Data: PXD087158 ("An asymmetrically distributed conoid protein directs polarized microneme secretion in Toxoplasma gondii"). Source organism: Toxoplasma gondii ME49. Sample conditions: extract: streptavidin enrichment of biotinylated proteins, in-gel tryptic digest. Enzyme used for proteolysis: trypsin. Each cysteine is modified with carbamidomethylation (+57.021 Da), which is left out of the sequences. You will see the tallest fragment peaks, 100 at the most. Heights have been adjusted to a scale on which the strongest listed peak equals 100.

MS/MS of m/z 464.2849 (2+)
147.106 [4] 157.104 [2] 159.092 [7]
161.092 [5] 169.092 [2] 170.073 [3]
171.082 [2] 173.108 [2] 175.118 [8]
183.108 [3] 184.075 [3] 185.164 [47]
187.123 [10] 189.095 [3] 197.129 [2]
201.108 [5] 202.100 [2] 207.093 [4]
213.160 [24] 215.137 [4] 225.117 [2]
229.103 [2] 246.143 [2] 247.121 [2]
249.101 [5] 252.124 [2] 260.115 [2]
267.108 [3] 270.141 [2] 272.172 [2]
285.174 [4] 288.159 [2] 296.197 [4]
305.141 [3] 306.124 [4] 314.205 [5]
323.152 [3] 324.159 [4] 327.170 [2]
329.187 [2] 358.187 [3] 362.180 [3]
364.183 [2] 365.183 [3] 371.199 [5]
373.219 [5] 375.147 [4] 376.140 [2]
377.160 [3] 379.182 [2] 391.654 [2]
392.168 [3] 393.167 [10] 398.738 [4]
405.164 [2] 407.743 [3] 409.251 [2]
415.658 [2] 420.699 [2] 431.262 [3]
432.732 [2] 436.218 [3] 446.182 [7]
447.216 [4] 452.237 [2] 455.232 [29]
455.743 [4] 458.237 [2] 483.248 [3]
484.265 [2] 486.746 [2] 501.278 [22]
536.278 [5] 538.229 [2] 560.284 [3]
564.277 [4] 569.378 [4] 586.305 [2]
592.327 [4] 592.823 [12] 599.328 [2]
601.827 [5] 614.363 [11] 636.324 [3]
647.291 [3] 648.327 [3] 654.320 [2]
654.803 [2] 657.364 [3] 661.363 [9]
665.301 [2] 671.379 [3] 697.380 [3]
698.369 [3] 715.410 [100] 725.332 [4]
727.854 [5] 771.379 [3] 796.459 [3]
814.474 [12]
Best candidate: IVTLQTPR
Match confidence: 99%
Close rivals: none in contention
PTMs: none
Precursor error: +0.4 ppm
Explained intensity: 45%
Bonds covered: 7 of 7
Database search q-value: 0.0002
Species: Toxoplasma gondii
Observed mass: 926.555 Da
Stretches of unproven order: none
What each peak is: 175.12 y1; 272.17 y2; 373.22 y3; 501.28 y4; 614.36 y5; 715.41 y6; 814.47 y7; 407.74 y7^2+; 213.16 b2; 314.21 b3; 398.74 y7-H2O^2+; 296.20 b3-H2O; 185.16 a2; 197.13 TL-H2O internal; 215.14 TL internal